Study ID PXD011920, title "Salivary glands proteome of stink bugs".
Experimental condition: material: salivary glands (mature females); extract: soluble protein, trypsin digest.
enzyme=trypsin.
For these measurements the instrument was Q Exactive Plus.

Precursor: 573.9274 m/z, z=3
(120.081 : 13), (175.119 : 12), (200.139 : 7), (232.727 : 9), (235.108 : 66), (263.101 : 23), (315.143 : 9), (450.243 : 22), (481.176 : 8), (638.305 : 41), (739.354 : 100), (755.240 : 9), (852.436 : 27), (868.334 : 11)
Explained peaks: y1 175.12 | y3 450.24 | y5 638.31 | y6 739.35 | y7 852.44 | b2 263.10 | b4 481.18 | b6 755.24 | b7 868.33 | a2 235.11 | F immonium 120.08
Candidate: DFMSC[Carbamidomethyl]NLITGMFQR (confidence 99%)
Modified residues: carbamidomethylation on C5
Calculated mass: 1718.7579 Da
Precursor error: +1.5 ppm